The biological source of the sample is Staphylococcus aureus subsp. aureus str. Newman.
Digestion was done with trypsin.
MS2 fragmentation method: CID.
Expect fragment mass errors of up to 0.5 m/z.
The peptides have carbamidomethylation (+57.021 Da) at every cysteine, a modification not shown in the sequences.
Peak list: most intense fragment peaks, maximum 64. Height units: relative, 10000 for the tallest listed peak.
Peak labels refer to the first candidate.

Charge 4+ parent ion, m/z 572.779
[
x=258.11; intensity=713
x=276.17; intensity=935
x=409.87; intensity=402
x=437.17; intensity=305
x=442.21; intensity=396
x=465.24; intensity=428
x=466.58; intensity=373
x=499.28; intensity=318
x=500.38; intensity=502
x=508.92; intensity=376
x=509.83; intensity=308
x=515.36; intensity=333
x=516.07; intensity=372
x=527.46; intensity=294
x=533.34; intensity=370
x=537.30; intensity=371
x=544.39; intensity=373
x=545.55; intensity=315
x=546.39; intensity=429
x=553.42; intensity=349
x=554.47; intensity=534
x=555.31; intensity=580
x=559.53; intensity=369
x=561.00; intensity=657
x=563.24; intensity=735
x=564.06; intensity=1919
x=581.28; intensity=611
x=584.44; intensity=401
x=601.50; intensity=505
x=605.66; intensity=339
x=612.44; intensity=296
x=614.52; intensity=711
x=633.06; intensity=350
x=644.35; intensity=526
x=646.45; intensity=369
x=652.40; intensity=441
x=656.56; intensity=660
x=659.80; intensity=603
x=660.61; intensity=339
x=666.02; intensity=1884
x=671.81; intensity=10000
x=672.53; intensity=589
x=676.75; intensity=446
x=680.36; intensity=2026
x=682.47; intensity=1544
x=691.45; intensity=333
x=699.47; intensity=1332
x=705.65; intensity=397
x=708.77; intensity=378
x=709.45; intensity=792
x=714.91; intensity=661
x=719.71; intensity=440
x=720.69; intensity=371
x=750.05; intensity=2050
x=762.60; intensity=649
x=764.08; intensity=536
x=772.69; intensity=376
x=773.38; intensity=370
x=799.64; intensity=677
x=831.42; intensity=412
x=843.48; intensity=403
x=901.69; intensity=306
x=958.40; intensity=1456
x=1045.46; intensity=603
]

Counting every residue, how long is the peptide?
The peptide is 20 residues long.

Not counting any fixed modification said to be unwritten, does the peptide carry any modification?
None.

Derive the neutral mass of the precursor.
A neutral mass of 2287.087 Da follows from (m/z − 1.00728) × 4.

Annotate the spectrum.
276.17: y2 +EK | 652.40: y5 +NFD | 699.47: y12++ | 750.05: y13++ +T | 682.47: y18+++ | 544.39: b5 | 691.45: b6 +F | 671.81: b18+++ | 666.02: b18-H2O+++ or b18-NH3+++

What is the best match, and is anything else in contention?
NEDKGFVTGLHTSHLNFDEK, very high